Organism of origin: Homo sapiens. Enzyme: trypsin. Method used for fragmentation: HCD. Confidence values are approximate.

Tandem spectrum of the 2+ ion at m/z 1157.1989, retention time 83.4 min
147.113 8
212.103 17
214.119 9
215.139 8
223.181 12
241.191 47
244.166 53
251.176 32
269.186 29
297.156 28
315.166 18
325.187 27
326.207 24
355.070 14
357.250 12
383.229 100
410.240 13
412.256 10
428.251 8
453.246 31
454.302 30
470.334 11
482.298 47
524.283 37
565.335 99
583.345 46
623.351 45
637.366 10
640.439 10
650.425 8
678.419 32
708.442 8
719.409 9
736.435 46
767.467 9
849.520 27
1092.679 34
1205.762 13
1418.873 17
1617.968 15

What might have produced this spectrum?
(ac)-LLGGVTIAQGGVLPNIQAVLLPK
Posterior probability: 99%
Other contenders: none in contention

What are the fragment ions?
y1+ at 147.113, internal PN at 212.103, internal GGV at 214.119, internal TI at 215.139, a2+ at 241.191, y2+ at 244.166, b2-H2O+ at 251.176, b2+ at 269.186, internal GGVT at 315.166, internal LPN at 325.187, b3+ at 326.207, y3+ at 357.250, b4+ at 383.229, internal IQAV at 412.256, internal PNIQ at 453.246, a5+ at 454.302, y4+ at 470.334, b5+ at 482.298, internal PNIQA at 524.283, b6-H2O+ at 565.335, b6+ at 583.345, internal PNIQAV at 623.351, y6+ at 640.439, b7-H2O+ at 678.419, b8+ at 767.467, y10+ at 1092.679, y11+ at 1205.762, y14+ at 1418.873, y16+ at 1617.968